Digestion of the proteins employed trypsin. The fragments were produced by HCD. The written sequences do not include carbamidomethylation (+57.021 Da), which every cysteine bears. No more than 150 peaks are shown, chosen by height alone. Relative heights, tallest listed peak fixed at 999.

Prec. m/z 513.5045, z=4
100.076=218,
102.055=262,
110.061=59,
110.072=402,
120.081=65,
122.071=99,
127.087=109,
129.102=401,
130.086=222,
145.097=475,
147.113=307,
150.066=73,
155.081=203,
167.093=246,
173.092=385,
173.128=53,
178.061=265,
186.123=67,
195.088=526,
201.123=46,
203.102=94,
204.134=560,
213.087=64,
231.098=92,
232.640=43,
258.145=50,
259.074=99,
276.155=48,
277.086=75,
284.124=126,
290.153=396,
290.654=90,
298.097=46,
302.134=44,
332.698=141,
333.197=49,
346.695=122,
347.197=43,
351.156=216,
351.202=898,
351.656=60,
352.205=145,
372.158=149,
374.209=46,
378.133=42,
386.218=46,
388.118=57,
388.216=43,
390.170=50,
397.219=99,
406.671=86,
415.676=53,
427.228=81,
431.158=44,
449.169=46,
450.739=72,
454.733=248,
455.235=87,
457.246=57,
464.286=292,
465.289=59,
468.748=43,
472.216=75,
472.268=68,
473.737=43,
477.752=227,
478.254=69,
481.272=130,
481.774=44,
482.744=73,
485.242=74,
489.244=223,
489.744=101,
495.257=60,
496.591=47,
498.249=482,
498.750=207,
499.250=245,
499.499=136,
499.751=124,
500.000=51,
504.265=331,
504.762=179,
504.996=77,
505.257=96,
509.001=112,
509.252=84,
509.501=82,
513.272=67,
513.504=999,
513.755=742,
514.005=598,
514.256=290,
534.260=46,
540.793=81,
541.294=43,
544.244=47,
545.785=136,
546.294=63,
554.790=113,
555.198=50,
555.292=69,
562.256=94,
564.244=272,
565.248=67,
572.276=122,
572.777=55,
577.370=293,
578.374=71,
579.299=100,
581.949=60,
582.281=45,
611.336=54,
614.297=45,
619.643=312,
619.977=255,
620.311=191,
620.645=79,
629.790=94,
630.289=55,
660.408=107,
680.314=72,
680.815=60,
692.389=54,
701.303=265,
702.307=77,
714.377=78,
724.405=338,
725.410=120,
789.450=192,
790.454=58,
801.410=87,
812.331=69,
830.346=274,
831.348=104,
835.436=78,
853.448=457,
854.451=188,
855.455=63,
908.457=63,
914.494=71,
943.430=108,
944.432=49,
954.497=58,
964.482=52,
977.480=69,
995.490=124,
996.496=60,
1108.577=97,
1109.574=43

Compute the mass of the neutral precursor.
The value is 2049.989 Da, the product of (m/z − 1.00728) and 4.

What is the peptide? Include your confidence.
GHIRDITDSLIEHCQEK [99%]

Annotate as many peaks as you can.
E immonium	102.055
H immonium	110.072
y_1-H2O	129.102
y_1-NH3	130.086
y_1	147.113
a_2	167.093
int SL-CO	173.128
b_2	195.088
int SL	201.123
b_4++	232.640
y_2-H2O	258.145
y_2	276.155
b_5++	290.153
b_5++ M+1	290.654
int HC	298.097
b_6++	346.695
b_6++ M+1	347.197
y_5++	351.156
y_5++ M+1	351.656
b_7-H2O++	388.216
b_7++	397.219
y_6-H2O++	406.671
y_6++	415.676
b_8++	454.733
b_8++ M+1	455.235
y_7++	472.216
b_9-H2O++	489.244
b_9-H2O++ M+1	489.744
b_13+++	496.591
b_9++	498.249
b_9++ M+1	498.750
y_16++++	499.250
y_16++++ M+1	499.499
y_16++++ M+2	499.751
y_16++++ M+3	500.000
precursor-H2O++++	509.001
precursor-NH3++++	509.252
precursor-NH3++++ M+1	509.501
precursor++++	513.504
precursor++++ M+1	513.755
precursor++++ M+2	514.005
precursor++++ M+3	514.256
b_10-H2O++	545.785
b_10++	554.790
int EHCQ	555.198
b_10++ M+1	555.292
y_4	564.244
y_4 M+1	565.248
y_9++	572.276
y_9++ M+1	572.777
b_5	579.299
y_14+++	581.949
y_14+++ M+1	582.281
b_11++	611.336
y_15+++	619.643
y_15+++ M+1	619.977
y_15+++ M+2	620.311
y_15+++ M+3	620.645
y_10++	629.790
y_10++ M+1	630.289
y_11++	680.314
y_11++ M+1	680.815
b_6	692.389
y_5	701.303
y_5 M+1	702.307
y_6-H2O	812.331
y_6	830.346
y_6 M+1	831.348
b_8	908.457
y_7	943.430
y_7 M+1	944.432
b_9-H2O	977.480
b_9	995.490
b_9 M+1	996.496
b_10	1108.577
b_10 M+1	1109.574